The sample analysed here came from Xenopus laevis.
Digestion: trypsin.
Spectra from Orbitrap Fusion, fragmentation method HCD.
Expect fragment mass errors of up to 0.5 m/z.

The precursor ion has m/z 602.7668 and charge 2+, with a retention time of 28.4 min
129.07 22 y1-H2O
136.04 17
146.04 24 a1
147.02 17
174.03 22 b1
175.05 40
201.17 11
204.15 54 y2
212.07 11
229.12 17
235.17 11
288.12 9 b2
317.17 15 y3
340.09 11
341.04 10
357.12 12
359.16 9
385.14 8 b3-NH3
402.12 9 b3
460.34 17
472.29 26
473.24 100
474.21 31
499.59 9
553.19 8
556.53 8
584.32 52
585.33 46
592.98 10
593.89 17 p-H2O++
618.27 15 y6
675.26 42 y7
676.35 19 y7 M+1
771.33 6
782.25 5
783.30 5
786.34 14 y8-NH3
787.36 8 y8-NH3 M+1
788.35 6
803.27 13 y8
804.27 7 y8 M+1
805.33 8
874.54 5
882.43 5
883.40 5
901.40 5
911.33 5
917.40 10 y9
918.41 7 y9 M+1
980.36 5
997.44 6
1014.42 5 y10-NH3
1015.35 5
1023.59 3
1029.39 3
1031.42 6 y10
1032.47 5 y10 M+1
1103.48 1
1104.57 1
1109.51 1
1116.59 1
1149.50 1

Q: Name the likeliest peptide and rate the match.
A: [+42.0106]-MNNQGGDEIGK
Certainty: almost certain, 99%

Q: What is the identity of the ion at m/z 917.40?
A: Peak m/z 917.40 -> y9: the last 9 residues (NQGGDEIGK), charge 1+.

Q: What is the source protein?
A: DAZ-associated protein 1 (dazap1, Q98SJ2), residues 1 to 11; number of other genes with the same peptide: 2.

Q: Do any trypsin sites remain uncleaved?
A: Zero missed sites.